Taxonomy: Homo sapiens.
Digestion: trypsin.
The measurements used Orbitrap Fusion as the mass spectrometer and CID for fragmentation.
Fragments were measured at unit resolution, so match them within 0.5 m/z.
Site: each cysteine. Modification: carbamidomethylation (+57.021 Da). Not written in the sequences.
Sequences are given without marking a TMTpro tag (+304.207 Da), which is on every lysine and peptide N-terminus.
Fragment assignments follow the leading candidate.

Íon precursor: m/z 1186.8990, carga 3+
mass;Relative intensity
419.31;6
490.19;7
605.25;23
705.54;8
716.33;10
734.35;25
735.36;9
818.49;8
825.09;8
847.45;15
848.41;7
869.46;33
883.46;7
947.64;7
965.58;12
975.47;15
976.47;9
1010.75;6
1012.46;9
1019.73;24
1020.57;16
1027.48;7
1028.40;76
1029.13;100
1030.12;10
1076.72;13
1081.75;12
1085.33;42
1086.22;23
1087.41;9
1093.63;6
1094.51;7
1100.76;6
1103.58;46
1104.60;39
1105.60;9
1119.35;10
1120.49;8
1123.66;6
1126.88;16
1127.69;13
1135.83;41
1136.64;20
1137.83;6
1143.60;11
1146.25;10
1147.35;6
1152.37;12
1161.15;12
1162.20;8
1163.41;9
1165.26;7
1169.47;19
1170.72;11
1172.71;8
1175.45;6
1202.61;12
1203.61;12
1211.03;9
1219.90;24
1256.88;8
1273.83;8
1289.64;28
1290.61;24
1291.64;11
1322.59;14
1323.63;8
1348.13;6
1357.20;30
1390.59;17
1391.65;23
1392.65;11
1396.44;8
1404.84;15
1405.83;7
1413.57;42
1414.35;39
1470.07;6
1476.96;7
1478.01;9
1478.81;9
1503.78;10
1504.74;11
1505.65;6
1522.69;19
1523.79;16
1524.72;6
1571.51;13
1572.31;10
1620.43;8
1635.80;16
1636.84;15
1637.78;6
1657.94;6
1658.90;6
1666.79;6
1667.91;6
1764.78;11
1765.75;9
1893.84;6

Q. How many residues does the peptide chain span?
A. Its length is 28 residues.

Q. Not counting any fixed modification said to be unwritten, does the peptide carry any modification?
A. Nope.

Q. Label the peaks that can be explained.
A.
  419.31 y(3)
  490.19 y(4)
  605.25 y(5)
  734.35 y(6)
  847.45 y(7)
  975.47 y(8)
  1103.58 y(9)
  1202.61 y(10)
  1289.64 y(11)
  1390.59 y(12)
  1503.78 y(13)
  1666.79 y(14)
  1119.35 y(19)^2
  965.58 b(6)
  1093.63 b(7)
  1322.59 b(9)
  1522.69 b(11)
  1635.80 b(12)
  1764.78 b(13)
  1028.40 b(15)^2
  1085.33 b(16)^2
  1135.83 b(17)^2
  1413.57 b(22)^2
  1478.01 b(23)^2
  716.33 y(6)-18
  825.09 y(14)-18^2
  1391.65 b(10)-18
  1504.74 b(11)-18
  818.49 b(5)-18 or b(12)^2
  735.36 y(6) 13C
  848.41 y(7) 13C
  976.47 y(8) 13C
  1104.60 y(9) 13C
  1290.61 y(11) 13C
  1323.63 b(9) 13C
  1523.79 b(11) 13C
  1636.84 b(12) 13C
  1667.91 y(14) 13C
  1765.75 b(13) 13C

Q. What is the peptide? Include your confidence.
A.
1. ESSNNEQDNSLLEQYLTSVQQLEDADER, probability 0.99